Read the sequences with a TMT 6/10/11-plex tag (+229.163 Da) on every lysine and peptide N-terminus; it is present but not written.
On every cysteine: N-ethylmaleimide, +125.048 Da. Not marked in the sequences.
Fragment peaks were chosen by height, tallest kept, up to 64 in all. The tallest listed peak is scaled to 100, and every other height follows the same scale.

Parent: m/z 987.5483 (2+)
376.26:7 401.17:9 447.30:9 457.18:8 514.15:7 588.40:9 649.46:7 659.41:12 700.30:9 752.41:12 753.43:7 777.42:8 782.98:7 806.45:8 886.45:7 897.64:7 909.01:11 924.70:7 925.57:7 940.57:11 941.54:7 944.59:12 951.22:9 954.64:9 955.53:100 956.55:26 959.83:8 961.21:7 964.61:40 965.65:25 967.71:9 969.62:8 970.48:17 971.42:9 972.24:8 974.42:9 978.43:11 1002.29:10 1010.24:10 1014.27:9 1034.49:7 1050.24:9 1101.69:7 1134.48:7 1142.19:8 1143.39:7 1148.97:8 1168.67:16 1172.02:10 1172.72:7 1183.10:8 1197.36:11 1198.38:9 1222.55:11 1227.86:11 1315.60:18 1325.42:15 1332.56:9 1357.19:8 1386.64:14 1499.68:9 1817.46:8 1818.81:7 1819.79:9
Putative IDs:
#1 STGLAFS(fo)LYQAMAK	85%
#2 another sequence or form	15%
Precursor error: +6.2 ppm | Bonds covered: 8 of 13 | Protein: Serpin H1 (Serpinh1, P19324) | Residues: 46-59 | Measured neutral mass: 1973.082 Da | Order not fixed by the main ion series: S1-G3, S7-L8, A11-A13
Peak assignments: 376.26 is y1, 447.30 is y2 or a3, 457.18 is b3-H2O, 588.40 is b4, 649.46 is y4, 659.41 is b5, 777.42 is y5, 806.45 is b6, 940.57 is y6, 941.54 is y6 isotope, 978.43 is precursor-H2O^2+, 1034.49 is b8, 1168.67 is y8, 1197.36 is b9, 1198.38 is b9 isotope, 1315.60 is y9, 1325.42 is b10, 1386.64 is y10, 1499.68 is y11

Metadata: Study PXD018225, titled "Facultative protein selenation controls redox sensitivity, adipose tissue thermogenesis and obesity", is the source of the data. The sample originates from Mus musculus. Tissue homogenized with TCEP and iodoacetamide or NEM alkylation, LysC/trypsin digestion, C18 SPE; nanoLC C18 180 min gradient, data-dependent MS/MS on Orbitrap (Fusion/Velos), some experiments with TMT SPS-MS3 quantitation. Proteins were proteolysed with trypsin. Peptides were fragmented with CID and the spectra were recorded on LTQ Orbitrap Velos. Expect fragment mass errors of up to 0.5 m/z.